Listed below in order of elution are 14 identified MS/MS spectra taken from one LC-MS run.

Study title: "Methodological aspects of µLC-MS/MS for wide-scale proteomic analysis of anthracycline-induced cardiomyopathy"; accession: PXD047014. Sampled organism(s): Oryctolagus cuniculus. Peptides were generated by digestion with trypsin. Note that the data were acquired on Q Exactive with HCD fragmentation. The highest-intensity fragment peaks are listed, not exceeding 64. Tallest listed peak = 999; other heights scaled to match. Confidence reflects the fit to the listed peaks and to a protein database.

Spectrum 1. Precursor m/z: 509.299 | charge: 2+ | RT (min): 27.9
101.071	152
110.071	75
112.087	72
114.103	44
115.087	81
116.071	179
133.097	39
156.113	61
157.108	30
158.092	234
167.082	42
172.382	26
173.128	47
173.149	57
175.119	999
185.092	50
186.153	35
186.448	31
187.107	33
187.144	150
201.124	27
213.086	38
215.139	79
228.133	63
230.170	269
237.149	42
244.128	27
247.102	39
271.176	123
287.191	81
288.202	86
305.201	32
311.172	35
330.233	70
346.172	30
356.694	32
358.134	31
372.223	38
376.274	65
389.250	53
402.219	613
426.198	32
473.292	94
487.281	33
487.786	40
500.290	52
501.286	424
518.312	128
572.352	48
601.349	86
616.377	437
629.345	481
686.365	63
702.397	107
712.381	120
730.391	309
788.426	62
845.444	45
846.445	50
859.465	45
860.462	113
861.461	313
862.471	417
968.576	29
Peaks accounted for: 175.119 (y1 +R) | 288.202 (y2 +I) | 389.250 (y3 +T) | 616.377 (y5 +VQ) | 287.191 (b1 +(+229.16)-G) | 402.219 (b2 +D) | 501.286 (b3 +V) | 629.345 (b4 +Q) | 730.391 (b5 +T) | 157.108 (y1-H2O) | 158.092 (y1-NH3) | 271.176 (y2-NH3) | 372.223 (y3-NH3) | 712.381 (b5-H2O) | 473.292 (a3) | 601.349 (a4) | 702.397 (a5) | 500.290 (parent-H2O^2+) | 187.144 (int. TI-CO) | 215.139 (int. TI) | 228.133 (int. VQ) | 101.071 (Imm-Q) | 112.087 (Imm-R-NH3) | 230.170 (tag ion)
Putative peptide: (+229.16)-GDVQTIR
ID confidence: 0.98
Other candidates: -
Modifications: a TMT 6/10/11-plex tag on the N-terminus
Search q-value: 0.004
Taxon: Oryctolagus cuniculus
Order not fixed by the main ion series: none

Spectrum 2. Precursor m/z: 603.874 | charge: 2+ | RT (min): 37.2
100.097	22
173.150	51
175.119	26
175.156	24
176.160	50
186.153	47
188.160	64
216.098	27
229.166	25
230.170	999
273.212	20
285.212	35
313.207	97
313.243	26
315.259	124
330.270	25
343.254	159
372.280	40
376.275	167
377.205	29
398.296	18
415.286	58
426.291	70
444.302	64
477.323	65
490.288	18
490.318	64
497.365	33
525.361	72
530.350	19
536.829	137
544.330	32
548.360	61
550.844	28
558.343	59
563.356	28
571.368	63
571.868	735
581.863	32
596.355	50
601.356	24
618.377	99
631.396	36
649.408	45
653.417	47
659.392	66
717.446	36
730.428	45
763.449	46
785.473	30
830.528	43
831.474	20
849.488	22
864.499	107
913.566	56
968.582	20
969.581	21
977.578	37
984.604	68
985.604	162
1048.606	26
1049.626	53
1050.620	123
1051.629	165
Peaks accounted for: 376.275 (y1 +K(+229.16)) | 477.323 (y2 +T) | 548.360 (y3 +A) | 649.408 (y4 +T) | 763.449 (y5 +N) | 864.499 (y6 +T) | 343.254 (b1 +(+229.16)-L) | 444.302 (b2 +T) | 558.343 (b3 +N) | 659.392 (b4 +T) | 730.428 (b5 +A) | 831.474 (b6 +T) | 631.396 (y4-H2O) | 426.291 (b2-H2O) | 315.259 (a1) | 530.350 (a3) | 230.170 (tag ion)
Putative peptide: (+229.16)-LTNTATK(+229.16)
ID confidence: 0.90
Other candidates: -
Modifications: a TMT 6/10/11-plex tag on the N-terminus and a TMT 6/10/11-plex tag on K7
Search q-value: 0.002
Taxon: Oryctolagus cuniculus
Order not fixed by the main ion series: none

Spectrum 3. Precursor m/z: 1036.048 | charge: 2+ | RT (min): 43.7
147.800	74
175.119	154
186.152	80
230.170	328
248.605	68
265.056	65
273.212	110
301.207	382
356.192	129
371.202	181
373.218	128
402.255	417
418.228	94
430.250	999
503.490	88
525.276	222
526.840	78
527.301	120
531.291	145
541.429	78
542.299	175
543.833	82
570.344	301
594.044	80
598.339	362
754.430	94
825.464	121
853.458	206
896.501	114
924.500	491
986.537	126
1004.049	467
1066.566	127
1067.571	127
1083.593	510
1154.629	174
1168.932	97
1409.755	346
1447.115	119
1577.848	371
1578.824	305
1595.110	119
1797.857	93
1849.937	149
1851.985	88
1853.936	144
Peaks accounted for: 175.119 (y1 +R) | 373.218 (y3 +PT) | 301.207 (b1 +(+229.16)-A) | 430.250 (b2 +E) | 527.301 (b3 +P) | 598.339 (b4 +A) | 853.458 (b7 +PSA) | 924.500 (b8 +A) | 356.192 (y3-NH3) | 986.537 (y10-CH4SO) | 1083.593 (y11-CH4SO) | 1154.629 (y12-CH4SO) | 1409.755 (y15-CH4SO) | 1577.848 (y17-CH4SO) | 273.212 (a1) | 402.255 (a2) | 570.344 (a4) | 825.464 (a7) | 896.501 (a8) | 1004.049 (parent-CH4SO^2+) | 531.291 (int. PPPPAA) | 230.170 (tag ion)
Putative peptide: (+229.16)-AEPAPSAAPPPPAAPM(+15.99)PTR
ID confidence: 0.90
Other candidates: -
Modifications: a TMT 6/10/11-plex tag on the N-terminus and oxidation on M16
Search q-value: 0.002
Taxon: Oryctolagus cuniculus
Order not fixed by the main ion series: P5-A7, P9-M16, P17-T18

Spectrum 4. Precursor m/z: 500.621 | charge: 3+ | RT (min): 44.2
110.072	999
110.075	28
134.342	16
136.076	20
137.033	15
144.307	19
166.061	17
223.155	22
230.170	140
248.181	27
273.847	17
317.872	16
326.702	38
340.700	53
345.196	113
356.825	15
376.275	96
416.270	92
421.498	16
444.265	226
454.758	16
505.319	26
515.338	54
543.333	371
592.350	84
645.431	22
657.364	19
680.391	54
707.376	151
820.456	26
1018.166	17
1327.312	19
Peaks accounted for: 376.275 (y1 +K(+229.16)) | 505.319 (y2 +E) | 592.350 (y3 +S) | 707.376 (y4 +D) | 820.456 (y5 +I) | 345.196 (b1 +(+229.16)-D) | 444.265 (b2 +V) | 543.333 (b3 +V) | 680.391 (b4 +H) | 340.700 (b4^2+) | 454.758 (b6^2+ +ID) | 416.270 (a2) | 515.338 (a3) | 110.072 (Imm-H) | 230.170 (tag ion)
Putative peptide: (+229.16)-DVVHIDSEK(+229.16)
ID confidence: 0.99
Other candidates: -
Modifications: a TMT 6/10/11-plex tag on the N-terminus and a TMT 6/10/11-plex tag on K9
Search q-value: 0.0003
Taxon: Oryctolagus cuniculus
Order not fixed by the main ion series: none

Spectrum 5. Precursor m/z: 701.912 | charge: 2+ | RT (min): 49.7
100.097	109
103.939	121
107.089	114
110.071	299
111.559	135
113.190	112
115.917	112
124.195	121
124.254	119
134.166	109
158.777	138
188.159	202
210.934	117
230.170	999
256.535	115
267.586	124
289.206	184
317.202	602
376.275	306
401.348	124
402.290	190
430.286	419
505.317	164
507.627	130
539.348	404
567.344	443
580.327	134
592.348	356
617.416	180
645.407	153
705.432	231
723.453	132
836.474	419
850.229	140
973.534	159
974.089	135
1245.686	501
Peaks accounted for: 376.275 (y1 +K(+229.16)) | 505.317 (y2 +E) | 592.348 (y3 +S) | 705.432 (y4 +L) | 836.474 (y5 +M) | 973.534 (y6 +H) | 317.202 (b1 +(+229.16)-S) | 430.286 (b2 +L) | 567.344 (b3 +H) | 289.206 (a1) | 402.290 (a2) | 539.348 (a3) | 110.071 (Imm-H) | 230.170 (tag ion)
Putative peptide: (+229.16)-SLHMLSEK(+229.16)
ID confidence: 0.99
Other candidates: -
Modifications: a TMT 6/10/11-plex tag on the N-terminus and a TMT 6/10/11-plex tag on K8
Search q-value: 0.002
Taxon: Oryctolagus cuniculus
Order not fixed by the main ion series: none

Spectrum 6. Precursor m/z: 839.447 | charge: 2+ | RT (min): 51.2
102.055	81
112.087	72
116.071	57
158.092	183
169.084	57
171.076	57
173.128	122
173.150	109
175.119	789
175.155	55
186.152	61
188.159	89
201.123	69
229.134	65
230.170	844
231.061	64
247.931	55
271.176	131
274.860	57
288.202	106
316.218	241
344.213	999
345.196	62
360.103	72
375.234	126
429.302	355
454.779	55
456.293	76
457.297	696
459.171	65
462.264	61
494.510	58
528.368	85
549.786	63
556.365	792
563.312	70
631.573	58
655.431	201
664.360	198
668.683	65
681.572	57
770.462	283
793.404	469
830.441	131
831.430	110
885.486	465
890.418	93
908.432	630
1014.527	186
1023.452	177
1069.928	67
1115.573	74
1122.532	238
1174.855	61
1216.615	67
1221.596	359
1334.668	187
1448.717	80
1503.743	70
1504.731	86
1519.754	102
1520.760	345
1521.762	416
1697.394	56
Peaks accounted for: 175.119 (y1 +R) | 288.202 (y2 +L) | 375.234 (y3 +S) | 462.264 (y4 +S) | 563.312 (y5 +T) | 664.360 (y6 +T) | 793.404 (y7 +E) | 908.432 (y8 +D) | 1023.452 (y9 +D) | 1122.532 (y10 +V) | 1221.596 (y11 +V) | 1334.668 (y12 +L) | 344.213 (b1 +(+229.16)-N) | 457.297 (b2 +L) | 556.365 (b3 +V) | 655.431 (b4 +V) | 770.462 (b5 +D) | 885.486 (b6 +D) | 1014.527 (b7 +E) | 1115.573 (b8 +T) | 1216.615 (b9 +T) | 158.092 (y1-NH3) | 271.176 (y2-NH3) | 890.418 (y8-H2O) | 316.218 (a1) | 429.302 (a2) | 528.368 (a3) | 830.441 (parent-H2O^2+) | 173.128 (int. SL-CO) | 201.123 (int. SL) | 231.061 (int. DD) | 360.103 (int. DDE) | 459.171 (int. VDDE) | 102.055 (Imm-E) | 112.087 (Imm-R-NH3) | 230.170 (tag ion)
Putative peptide: (+229.16)-NLVVDDETTSSLR
ID confidence: 0.99
Other candidates: -
Modifications: a TMT 6/10/11-plex tag on the N-terminus
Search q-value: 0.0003
Taxon: Oryctolagus cuniculus
Order not fixed by the main ion series: none

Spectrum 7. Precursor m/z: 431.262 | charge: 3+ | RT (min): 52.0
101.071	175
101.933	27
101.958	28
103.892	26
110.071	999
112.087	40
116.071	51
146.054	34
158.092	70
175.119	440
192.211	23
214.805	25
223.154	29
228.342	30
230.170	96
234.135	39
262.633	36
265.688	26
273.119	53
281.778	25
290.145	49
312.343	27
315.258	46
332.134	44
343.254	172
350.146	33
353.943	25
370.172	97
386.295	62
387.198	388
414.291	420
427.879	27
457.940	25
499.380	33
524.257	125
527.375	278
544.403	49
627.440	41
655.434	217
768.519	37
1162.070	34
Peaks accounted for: 175.119 (y1 +R) | 290.145 (y2 +D) | 387.198 (y3 +P) | 524.257 (y4 +H) | 262.633 (y4^2+) | 343.254 (b1 +(+229.16)-L) | 414.291 (b2 +A) | 527.375 (b3 +L) | 655.434 (b4 +Q) | 768.519 (b5 +L) | 158.092 (y1-NH3) | 273.119 (y2-NH3) | 370.172 (y3-NH3) | 315.258 (a1) | 386.295 (a2) | 499.380 (a3) | 627.440 (a4) | 350.146 (int. HPD) | 101.071 (Imm-Q) | 110.071 (Imm-H) | 112.087 (Imm-R-NH3) | 230.170 (tag ion)
Putative peptide: (+229.16)-LALQLHPDR
ID confidence: 0.99
Other candidates: -
Modifications: a TMT 6/10/11-plex tag on the N-terminus
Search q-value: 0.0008
Taxon: Oryctolagus cuniculus
Order not fixed by the main ion series: none

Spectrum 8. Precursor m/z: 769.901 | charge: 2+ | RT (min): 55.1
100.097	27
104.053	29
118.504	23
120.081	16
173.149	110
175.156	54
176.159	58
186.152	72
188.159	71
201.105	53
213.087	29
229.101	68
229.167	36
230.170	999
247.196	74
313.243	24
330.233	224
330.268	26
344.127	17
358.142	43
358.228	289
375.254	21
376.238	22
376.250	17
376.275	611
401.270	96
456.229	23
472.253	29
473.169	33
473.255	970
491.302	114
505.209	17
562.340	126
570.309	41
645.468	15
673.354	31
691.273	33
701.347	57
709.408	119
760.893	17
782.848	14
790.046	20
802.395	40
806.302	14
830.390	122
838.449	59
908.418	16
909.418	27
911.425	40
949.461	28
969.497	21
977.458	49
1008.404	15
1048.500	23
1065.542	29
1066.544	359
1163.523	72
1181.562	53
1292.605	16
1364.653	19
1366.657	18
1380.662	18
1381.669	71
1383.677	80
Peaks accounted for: 376.275 (y1 +K(+229.16)) | 491.302 (y2 +D) | 562.340 (y3 +A) | 709.408 (y4 +F) | 838.449 (y5 +E) | 969.497 (y6 +M) | 1066.544 (y7 +P) | 1181.562 (y8 +D) | 358.228 (b1 +(+229.16)-Q) | 473.255 (b2 +D) | 570.309 (b3 +P) | 701.347 (b4 +M) | 830.390 (b5 +E) | 977.458 (b6 +F) | 1048.500 (b7 +A) | 1163.523 (b8 +D) | 456.229 (b2-NH3) | 330.233 (a1) | 673.354 (a4) | 802.395 (a5) | 949.461 (a6) | 760.893 (parent-H2O^2+) | 201.105 (int. PM-CO) | 213.087 (int. DP) | 229.101 (int. PM) | 344.127 (int. DPM) | 358.142 (int. PME) | 473.169 (int. DPME) | 505.209 (int. PMEF) | 691.273 (int. PMEFAD) | 104.053 (Imm-M) | 120.081 (Imm-F) | 230.170 (tag ion)
Putative peptide: (+229.16)-QDPMEFADK(+229.16)
ID confidence: 0.99
Other candidates: -
Modifications: a TMT 6/10/11-plex tag on the N-terminus and a TMT 6/10/11-plex tag on K9
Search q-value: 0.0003
Taxon: Oryctolagus cuniculus
Order not fixed by the main ion series: none

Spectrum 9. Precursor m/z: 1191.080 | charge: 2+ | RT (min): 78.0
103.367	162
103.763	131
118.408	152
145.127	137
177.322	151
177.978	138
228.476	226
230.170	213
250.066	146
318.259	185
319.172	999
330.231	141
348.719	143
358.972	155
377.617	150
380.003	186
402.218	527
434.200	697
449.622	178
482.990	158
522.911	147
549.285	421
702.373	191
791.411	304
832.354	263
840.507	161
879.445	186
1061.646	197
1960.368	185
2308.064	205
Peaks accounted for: 319.172 (y3 +GSR) | 434.200 (y4 +D) | 832.354 (y7 +PWD) | 402.218 (b2 +(+229.16)-GD) | 549.285 (b3 +F) | 791.411 (b5 +LE) | 230.170 (tag ion)
Putative peptide: (+229.16)-GDFLESETVGVSVPWDDGSR
ID confidence: 0.90
Other candidates: -
Modifications: a TMT 6/10/11-plex tag on the N-terminus
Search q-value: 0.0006
Taxon: Oryctolagus cuniculus
Order not fixed by the main ion series: G1-D2, L4-E5, S6-V13, P14-D16, G18-R20

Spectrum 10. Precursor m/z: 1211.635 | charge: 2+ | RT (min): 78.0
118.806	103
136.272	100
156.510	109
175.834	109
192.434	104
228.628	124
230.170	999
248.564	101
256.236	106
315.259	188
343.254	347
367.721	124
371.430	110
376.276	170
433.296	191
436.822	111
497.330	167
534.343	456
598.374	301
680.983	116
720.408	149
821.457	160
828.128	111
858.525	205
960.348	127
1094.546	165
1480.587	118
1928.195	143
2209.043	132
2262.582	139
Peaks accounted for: 376.276 (y1 +K(+229.16)) | 433.296 (y2 +G) | 534.343 (y3 +T) | 720.408 (y5 +AD) | 821.457 (y6 +T) | 1094.546 (y9 +SAD) | 343.254 (b1 +(+229.16)-L) | 497.330 (b3-CH4SO) | 598.374 (b4-CH4SO) | 858.525 (b6-CH4SO) | 315.259 (a1) | 230.170 (tag ion)
Putative peptide: (+229.16)-LM(+15.99)ATLFATYASADTADTGK(+229.16)
ID confidence: 0.90
Other candidates: -
Modifications: a TMT 6/10/11-plex tag on the N-terminus, oxidation on M2 and a TMT 6/10/11-plex tag on K19
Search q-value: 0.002
Taxon: Oryctolagus cuniculus
Order not fixed by the main ion series: M2-A10, S11-D13, A15-D16

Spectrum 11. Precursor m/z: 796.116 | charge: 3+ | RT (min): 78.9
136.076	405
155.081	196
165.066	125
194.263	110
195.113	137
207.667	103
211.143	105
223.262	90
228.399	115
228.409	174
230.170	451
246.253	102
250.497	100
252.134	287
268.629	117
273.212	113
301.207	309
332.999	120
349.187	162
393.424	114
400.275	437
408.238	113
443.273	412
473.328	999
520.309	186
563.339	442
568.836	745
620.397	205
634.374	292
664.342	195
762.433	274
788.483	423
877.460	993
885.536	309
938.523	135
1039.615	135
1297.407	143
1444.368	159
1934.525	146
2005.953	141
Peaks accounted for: 473.328 (y2 +PK(+229.16)) | 620.397 (y3 +F) | 788.483 (y5 +PA) | 885.536 (y6 +P) | 443.273 (y6^2+) | 1039.615 (y8 +PG) | 520.309 (y8^2+) | 568.836 (y9^2+ +P) | 301.207 (b1 +(+229.16)-A) | 400.275 (b2 +V) | 563.339 (b3 +Y) | 634.374 (b4 +A) | 762.433 (b5 +Q) | 877.460 (b6 +D) | 273.212 (a1) | 155.081 (int. PG) | 195.113 (int. PP) | 211.143 (int. PL) | 252.134 (int. PPG) | 349.187 (int. PPGP) | 136.076 (Imm-Y) | 230.170 (tag ion)
Putative peptide: (+229.16)-AVYAQDPLYPPGPPAFPK(+229.16)
ID confidence: 0.99
Other candidates: -
Modifications: a TMT 6/10/11-plex tag on the N-terminus and a TMT 6/10/11-plex tag on K18
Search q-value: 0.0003
Taxon: Oryctolagus cuniculus
Order not fixed by the main ion series: P7-Y9, P11-G12, P14-A15, P17-K18

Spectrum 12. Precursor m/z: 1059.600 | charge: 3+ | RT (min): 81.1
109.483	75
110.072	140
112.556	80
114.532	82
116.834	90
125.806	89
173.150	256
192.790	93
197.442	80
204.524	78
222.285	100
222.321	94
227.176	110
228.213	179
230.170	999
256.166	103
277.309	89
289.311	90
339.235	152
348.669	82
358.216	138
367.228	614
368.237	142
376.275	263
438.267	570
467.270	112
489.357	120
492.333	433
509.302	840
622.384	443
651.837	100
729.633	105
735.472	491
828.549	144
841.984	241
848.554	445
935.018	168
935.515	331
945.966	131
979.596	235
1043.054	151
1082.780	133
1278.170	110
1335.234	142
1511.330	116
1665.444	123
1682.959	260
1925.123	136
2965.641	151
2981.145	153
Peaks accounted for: 376.275 (y1 +K(+229.16)) | 489.357 (y2 +L) | 492.333 (y6^2+) | 1682.959 (y13) | 841.984 (y13^2+) | 935.018 (y15^2+ +GE) | 1043.054 (y17^2+ +TD) | 367.228 (b1 +(+229.16)-H) | 438.267 (b2 +A) | 509.302 (b3 +A) | 622.384 (b4 +I) | 735.472 (b5 +L) | 368.237 (b5^2+) | 848.554 (b6 +I) | 979.596 (b7 +M) | 339.235 (a1) | 227.176 (int. IL) | 256.166 (int. AAI) | 358.216 (int. LIM) | 110.072 (Imm-H) | 230.170 (tag ion) | 935.515 (y15^2+ M+1)
Putative peptide: (+229.16)-HAAILIMLTDGEPTEGVTDRPQILK(+229.16)
ID confidence: 0.99
Other candidates: -
Modifications: a TMT 6/10/11-plex tag on the N-terminus and a TMT 6/10/11-plex tag on K25
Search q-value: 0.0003
Order not fixed by the main ion series: T9-D10, G11-E12, P13-D19, R20-I23

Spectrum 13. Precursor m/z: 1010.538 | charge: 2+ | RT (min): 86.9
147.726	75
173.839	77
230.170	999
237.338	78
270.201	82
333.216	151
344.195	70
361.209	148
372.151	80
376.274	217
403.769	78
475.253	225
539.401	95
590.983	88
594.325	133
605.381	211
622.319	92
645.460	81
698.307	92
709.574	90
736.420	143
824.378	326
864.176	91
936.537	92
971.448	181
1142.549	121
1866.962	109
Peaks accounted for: 376.274 (y1 +K(+229.16)) | 605.381 (y3 +TQ) | 736.420 (y4 +M) | 936.537 (y6 +TV) | 361.209 (b1 +(+229.16)-M) | 475.253 (b2 +N) | 622.319 (b3 +F) | 824.378 (b5 +SD) | 971.448 (b6 +F) | 333.216 (a1) | 594.325 (a3) | 230.170 (tag ion)
Putative peptide: (+229.16)-MNFSDFLTVMTQK(+229.16)
ID confidence: 0.99
Other candidates: -
Modifications: a TMT 6/10/11-plex tag on the N-terminus and a TMT 6/10/11-plex tag on K13
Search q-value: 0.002
Taxon: Oryctolagus cuniculus
Order not fixed by the main ion series: S4-D5, T8-V9, T11-Q12

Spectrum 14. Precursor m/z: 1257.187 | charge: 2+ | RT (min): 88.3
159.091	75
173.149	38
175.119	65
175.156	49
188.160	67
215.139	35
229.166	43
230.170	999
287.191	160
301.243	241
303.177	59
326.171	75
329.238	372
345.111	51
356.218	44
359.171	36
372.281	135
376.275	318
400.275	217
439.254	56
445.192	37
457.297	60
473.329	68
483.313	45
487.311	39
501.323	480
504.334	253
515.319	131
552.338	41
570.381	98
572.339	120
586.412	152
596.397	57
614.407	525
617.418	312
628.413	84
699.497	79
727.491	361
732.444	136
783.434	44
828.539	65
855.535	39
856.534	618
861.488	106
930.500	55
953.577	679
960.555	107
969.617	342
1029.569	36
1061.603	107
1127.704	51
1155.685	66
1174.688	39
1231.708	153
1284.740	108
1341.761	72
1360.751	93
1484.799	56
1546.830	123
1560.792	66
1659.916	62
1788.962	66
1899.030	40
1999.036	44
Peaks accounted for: 175.119 (y1 +R) | 303.177 (y3 +AG) | 628.413 (y6 +LLV) | 953.577 (y9 +PVE) | 1484.799 (y14) | 329.238 (b1 +(+229.16)-V) | 515.319 (b2 +W) | 572.339 (b3 +G) | 783.434 (b6 +PGG) | 930.500 (b7 +F) | 1029.569 (b8 +V) | 1560.792 (b13) | 1999.036 (b17) | 301.243 (a1) | 326.171 (int. PVE) | 356.218 (int. ELL) | 359.171 (int. PGGF) | 439.254 (int. PVEL) | 445.192 (int. ELSD) | 552.338 (int. PVELL) | 159.091 (Imm-W) | 230.170 (tag ion)
Putative peptide: (+229.16)-VWGPGGFVSELSDPVELLVAGR
ID confidence: 0.99
Other candidates: -
Modifications: a TMT 6/10/11-plex tag on the N-terminus
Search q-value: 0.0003
Taxon: Oryctolagus cuniculus
Order not fixed by the main ion series: P4-G6, S9-D13, P14-E16, L18-V19, A20-G21